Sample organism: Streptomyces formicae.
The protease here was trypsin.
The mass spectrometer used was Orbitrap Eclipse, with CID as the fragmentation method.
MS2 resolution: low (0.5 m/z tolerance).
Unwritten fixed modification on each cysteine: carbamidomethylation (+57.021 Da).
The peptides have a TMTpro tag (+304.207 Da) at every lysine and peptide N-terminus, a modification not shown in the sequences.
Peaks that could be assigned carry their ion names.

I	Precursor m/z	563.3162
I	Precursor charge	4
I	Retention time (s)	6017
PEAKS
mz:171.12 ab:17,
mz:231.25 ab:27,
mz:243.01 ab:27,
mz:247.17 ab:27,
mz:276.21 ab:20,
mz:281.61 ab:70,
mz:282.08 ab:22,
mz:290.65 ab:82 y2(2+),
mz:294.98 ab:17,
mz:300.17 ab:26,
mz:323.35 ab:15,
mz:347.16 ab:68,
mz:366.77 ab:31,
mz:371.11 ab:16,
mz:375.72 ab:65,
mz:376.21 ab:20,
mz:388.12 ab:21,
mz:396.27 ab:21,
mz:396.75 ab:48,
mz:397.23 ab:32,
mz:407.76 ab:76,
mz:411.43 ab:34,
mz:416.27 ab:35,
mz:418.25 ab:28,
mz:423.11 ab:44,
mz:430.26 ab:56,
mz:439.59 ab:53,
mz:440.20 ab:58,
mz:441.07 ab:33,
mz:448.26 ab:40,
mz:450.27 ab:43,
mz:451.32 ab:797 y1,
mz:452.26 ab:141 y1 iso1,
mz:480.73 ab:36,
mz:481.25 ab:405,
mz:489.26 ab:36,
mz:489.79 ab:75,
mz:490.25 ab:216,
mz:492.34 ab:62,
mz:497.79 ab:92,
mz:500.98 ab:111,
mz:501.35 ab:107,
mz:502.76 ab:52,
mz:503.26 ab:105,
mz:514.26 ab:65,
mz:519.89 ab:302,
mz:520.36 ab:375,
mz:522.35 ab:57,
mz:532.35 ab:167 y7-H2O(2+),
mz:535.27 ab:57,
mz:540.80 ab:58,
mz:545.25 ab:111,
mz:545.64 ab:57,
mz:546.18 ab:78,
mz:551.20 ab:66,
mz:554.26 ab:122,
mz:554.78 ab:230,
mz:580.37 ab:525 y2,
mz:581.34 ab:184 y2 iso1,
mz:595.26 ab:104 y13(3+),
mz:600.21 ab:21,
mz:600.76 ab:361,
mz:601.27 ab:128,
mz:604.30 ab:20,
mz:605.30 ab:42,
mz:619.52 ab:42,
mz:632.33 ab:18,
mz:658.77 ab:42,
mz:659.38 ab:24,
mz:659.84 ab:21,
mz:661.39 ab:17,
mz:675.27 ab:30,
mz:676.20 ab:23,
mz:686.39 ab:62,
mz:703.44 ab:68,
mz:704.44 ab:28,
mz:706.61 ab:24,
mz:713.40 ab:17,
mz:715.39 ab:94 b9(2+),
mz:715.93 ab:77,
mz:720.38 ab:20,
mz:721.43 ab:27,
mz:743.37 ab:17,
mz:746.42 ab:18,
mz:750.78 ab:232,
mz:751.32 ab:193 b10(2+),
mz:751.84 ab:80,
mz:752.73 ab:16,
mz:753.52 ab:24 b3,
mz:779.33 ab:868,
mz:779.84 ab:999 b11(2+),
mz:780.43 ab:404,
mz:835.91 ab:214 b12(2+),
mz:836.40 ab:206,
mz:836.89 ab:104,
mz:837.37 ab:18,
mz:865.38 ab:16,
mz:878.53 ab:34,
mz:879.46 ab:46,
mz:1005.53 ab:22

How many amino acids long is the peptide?
It has 14 residues.

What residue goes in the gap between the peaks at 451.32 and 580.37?
The spacing comes out at 129.05. That corresponds to glutamate (E), residue mass 129.04.

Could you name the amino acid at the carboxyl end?
Lysine, symbol K.

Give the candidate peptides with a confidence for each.
1) YREVMDAFLAGLEK | 99%